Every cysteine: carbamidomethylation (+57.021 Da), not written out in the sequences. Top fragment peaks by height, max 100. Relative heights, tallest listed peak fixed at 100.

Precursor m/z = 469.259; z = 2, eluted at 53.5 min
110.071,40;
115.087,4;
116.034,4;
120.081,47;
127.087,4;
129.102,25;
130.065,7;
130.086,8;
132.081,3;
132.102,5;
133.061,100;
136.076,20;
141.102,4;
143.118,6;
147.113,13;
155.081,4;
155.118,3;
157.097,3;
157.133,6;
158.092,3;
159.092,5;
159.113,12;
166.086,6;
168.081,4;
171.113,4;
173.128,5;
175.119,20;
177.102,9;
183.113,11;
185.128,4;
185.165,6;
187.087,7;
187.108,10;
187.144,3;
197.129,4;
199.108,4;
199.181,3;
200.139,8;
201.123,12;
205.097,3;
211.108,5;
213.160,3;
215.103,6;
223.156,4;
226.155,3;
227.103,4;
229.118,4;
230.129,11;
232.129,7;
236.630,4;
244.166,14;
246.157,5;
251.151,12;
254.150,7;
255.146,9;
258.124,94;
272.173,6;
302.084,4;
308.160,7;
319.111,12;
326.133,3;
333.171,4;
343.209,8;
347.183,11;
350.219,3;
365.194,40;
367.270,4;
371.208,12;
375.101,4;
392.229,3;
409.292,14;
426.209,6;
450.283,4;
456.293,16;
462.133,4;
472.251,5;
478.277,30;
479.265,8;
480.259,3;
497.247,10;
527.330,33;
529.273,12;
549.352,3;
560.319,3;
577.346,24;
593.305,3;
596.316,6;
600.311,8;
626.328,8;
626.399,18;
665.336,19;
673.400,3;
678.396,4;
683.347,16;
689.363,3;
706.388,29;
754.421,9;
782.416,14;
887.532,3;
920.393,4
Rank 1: NLHLVEVN
Assignment confidence: almost certain, 98%
Modifications: none; Molecular formula: C41H68N12O13; Calculated monoisotopic mass: 936.5029 Da; Order not shown by the fragments: N1-H3
Annotation: 133.061 = y1 | 232.129 = y2 | 365.194 = b3 | 478.277 = b4 | 577.346 = b5 | 706.388 = b6 | 116.034 = y1-NH3 | 215.103 = y2-NH3 | 211.108 = b2-NH3 | 347.183 = b3-H2O | 560.319 = b5-NH3 | 689.363 = b6-NH3 | 200.139 = a2 | 450.283 = a4 | 549.352 = a5 | 678.396 = a6 | 350.219 = internal HLV | 479.265 = internal HLVE | 110.071 = immonium H

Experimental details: Digest: trypsin. MS2 spectra: HCD, acquired on Orbitrap Exploris 480.